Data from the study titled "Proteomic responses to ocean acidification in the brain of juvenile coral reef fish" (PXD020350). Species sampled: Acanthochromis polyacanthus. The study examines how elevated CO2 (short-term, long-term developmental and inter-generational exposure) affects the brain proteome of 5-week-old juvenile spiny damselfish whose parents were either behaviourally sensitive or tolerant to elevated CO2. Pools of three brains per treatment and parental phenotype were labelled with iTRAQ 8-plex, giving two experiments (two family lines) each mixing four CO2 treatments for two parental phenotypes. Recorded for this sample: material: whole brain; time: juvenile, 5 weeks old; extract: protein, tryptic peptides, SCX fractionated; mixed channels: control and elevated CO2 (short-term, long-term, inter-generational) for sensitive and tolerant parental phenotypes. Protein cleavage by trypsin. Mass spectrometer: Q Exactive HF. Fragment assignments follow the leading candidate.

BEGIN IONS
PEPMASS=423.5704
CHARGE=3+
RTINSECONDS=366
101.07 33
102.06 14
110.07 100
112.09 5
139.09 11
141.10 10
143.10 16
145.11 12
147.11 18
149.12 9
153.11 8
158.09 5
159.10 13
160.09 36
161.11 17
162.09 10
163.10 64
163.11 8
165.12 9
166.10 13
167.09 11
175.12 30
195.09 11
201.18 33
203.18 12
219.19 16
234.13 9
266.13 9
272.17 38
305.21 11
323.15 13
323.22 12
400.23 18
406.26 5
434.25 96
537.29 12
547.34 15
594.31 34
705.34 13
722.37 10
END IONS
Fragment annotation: 175.12 = y1 +R | 272.17 = y2 +P | 400.23 = y3 +Q | 537.29 = y4 +H | 594.31 = y5 +G | 722.37 = y6 +Q | 434.25 = b1 +[iTRAQ8plex]-E | 547.34 = b2 +I | 158.09 = y1-NH3 | 705.34 = y6-NH3 | 406.26 = a1 | 167.09 = int GH-CO | 195.09 = int GH | 266.13 = int HQ | 323.15 = int QGH | 101.07 = Q immonium | 102.06 = E immonium | 110.07 = H immonium | 112.09 = R-NH3 immonium | 305.21 = intact tag
Suggested sequence: [iTRAQ8plex]-EIQGHQPR
Est. probability: 99%
PTMs: an iTRAQ 8-plex tag on the N-terminus | Formula: C47[13C]7H89N18[15N]O16 | Calculated monoisotopic mass: 1267.6940 Da | Mass error: -3.6 ppm | Order not shown by the fragments: none